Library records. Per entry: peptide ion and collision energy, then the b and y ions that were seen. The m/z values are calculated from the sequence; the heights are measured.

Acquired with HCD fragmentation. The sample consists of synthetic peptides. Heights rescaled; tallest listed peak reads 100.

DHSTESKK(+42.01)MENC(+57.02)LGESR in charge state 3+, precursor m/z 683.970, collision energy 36
175.119 7 y1
253.093 100 b2
262.151 36 y2
340.125 5 b3
391.194 5 y3
448.215 32 y4
561.299 21 y5
570.215 5 b5
697.332 7 y11++
721.330 25 y6
740.848 5 y12++
835.373 43 y7
964.415 38 y8
1095.456 50 y9
1265.561 25 y10

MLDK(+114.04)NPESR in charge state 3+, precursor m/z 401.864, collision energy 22
175.119 3 y1
244.627 95 y4++
245.132 30 b2
262.151 22 y2
301.652 4 b4++
358.673 8 b5++
360.159 3 b3
391.194 16 y3
422.717 8 y6++
471.721 10 b7++
480.231 34 y7++
488.246 100 y4
536.773 38 y8++
602.289 20 y5
716.340 13 b5

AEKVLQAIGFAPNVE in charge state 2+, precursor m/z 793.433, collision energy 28
148.060 4 y1
247.129 11 y2
329.182 3 b3
361.172 3 y3
428.250 9 b4
455.771 1 b9++
458.225 100 y4
529.262 28 y5
541.334 10 b5
564.824 2 b11++
669.393 10 b6
670.372 4 b13++
676.330 1 y6
719.906 8 b14++
733.352 8 y7
740.430 10 b7
846.436 4 y8
853.514 24 b8
910.536 4 b9
917.473 4 y9
1045.531 2 y10
1057.604 14 b10
1128.641 35 b11
1339.737 5 b13

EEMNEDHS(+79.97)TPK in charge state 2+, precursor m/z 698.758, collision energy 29
147.113 26 y1
244.166 100 y2
259.092 84 b2
345.213 23 y3
504.195 25 y8++
569.715 57 y9++
1007.383 35 y8
1138.423 29 y9

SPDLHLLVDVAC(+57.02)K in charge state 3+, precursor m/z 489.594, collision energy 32
147.113 18 y1
185.092 16 b2
239.128 2 y4++
275.635 12 b5++
300.119 7 b3
307.143 63 y2
332.177 18 b6++
346.176 2 y6++
378.181 63 y3
388.719 9 b7++
402.718 1 y7++
413.203 4 b4
438.253 2 b8++
477.249 51 y4
495.766 8 b9++
527.789 29 y9++
550.262 39 b5
584.331 10 y10++
592.276 100 y5
641.845 30 y11++
663.346 37 b6
690.371 28 y12++
691.344 84 y6
776.430 18 b7
804.428 43 y7
875.499 3 b8
917.512 23 y8
990.525 7 b9
1054.571 4 y9
1089.594 1 b10

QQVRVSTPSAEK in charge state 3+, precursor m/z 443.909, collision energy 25
147.113 17 y1
256.651 1 b4++
257.124 4 b2
266.142 54 y5++
276.155 5 y2
316.666 5 y6++
347.193 5 y3
349.701 2 b6++
400.225 1 b7++
434.225 17 y4
487.767 29 y9++
531.277 100 y5
537.301 49 y10++
592.307 5 b11++
601.330 19 y11++
632.325 18 y6
698.394 1 b6
719.357 8 y7
799.442 3 b7
818.425 2 y8